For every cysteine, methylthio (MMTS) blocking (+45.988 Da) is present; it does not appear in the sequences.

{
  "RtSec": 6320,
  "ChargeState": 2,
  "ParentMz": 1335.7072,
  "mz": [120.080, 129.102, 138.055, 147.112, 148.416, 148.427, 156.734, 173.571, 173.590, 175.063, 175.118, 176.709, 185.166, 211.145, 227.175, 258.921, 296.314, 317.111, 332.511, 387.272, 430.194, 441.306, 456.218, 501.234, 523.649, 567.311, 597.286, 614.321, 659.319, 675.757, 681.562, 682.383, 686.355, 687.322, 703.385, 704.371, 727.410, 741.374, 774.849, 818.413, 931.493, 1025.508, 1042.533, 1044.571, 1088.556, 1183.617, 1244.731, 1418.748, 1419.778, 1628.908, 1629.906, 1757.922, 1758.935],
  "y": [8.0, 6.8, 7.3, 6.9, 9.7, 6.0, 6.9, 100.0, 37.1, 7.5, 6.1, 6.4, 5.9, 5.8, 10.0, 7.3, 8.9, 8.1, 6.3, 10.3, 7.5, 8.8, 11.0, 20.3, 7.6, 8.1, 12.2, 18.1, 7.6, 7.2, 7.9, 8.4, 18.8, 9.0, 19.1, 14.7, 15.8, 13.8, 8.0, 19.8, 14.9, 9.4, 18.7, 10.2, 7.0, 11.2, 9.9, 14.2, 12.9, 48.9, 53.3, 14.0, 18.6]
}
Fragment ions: {"y_1+": 147.112, "y_5+": 703.385, "y_6+": 818.413, "y_7+": 931.493, "y_8+": 1044.571, "y_12+": 1418.748, "y_14+": 1628.908, "y_15+": 1757.922, "b_2+": 227.175, "b_6+": 614.321, "b_7+": 727.410, "b_9+": 1042.533, "y_1-H2O+": 129.102, "y_5-NH3+": 686.355, "b_6-NH3+": 597.286, "b_9-NH3+": 1025.508, "internal SDN": 317.111, "internal SDNL": 430.194, "y_14+ M+1": 1629.906, "y_15+ M+1": 1758.935}
Likeliest peptide: IIASDNLWEPISSSLLLDQELWK
Estimated probability: 99%
Alternatives: none
Modified residues: none | Molecular formula: C123H192N28O38 | Theoretical neutral mass: 2669.3952 Da | Intensity explained: 46% | Bonds covered: 11 of 22 | Protein: Galactocerebrosidase (Galc, P54818) | Location: 223-245 | Taxon: Mus musculus

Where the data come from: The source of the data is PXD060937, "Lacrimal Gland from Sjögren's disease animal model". The material is from Mus musculus. The peptides come from proteins digested with trypsin. Instrument = Orbitrap Fusion ETD; fragmentation = HCD.